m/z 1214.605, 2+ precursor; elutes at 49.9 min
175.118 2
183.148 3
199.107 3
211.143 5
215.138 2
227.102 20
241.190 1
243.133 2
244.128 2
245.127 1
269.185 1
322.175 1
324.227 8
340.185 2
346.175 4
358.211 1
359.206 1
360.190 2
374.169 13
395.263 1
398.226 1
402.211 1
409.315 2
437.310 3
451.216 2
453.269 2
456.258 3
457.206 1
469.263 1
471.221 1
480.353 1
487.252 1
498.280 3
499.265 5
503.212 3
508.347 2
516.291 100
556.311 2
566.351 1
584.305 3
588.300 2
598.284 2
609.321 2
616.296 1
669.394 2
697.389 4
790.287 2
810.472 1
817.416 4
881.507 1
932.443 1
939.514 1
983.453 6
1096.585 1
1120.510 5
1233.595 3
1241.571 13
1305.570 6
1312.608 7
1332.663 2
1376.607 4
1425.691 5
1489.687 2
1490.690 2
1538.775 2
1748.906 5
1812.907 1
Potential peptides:
1) ELPEFPLLLAPM(+15.99)EDVSDPPFR (0.98)
Modifications: oxidation on M12
Chemical formula: C112H170N24O34S
Calculated monoisotopic mass: 2427.2032 Da
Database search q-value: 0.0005
Organism: Flavobacterium johnsoniae
Measured neutral mass: 2427.195 Da
Interpreted peaks:
175.118 → y1
183.148 → int LP-CO
199.107 → int PE-CO
211.143 → int LP
215.138 → a2
227.102 → int PE
243.133 → b2
245.127 → int FP
322.175 → b3-H2O
324.227 → int PLL
340.185 → b3
358.211 → int FPL
374.169 → int PEF
395.263 → int LLAP
402.211 → y3-NH3
437.310 → int PLLL
451.216 → b4-H2O
457.206 → int DPPF
471.221 → int PEFP
487.252 → int LPEF
498.280 → y4-H2O
499.265 → y4-NH3
508.347 → int PLLLA
516.291 → y4
584.305 → int PEFPL
588.300 → a5
598.284 → b5-H2O
616.296 → b5
697.389 → int PEFPLL
817.416 → y7
932.443 → y8
939.514 → b8
1241.571 → y11-CH4SO
1305.570 → y11
1312.608 → y12-CH4SO
1376.607 → y12
1425.691 → y13-CH4SO
1489.687 → y13
1490.690 → y13 isotope
1538.775 → y14-CH4SO
1748.906 → y16-CH4SO
1812.907 → y16

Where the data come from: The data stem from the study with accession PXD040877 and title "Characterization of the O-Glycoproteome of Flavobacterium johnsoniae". The sample was taken from Flavobacterium johnsoniae UW101. Experimental condition: strain: UW101; material: soluble fraction; extract: SDS-PAGE gel bands, trypsin digest. The proteins underwent trypsin digestion. Spectra from Orbitrap Fusion Lumos.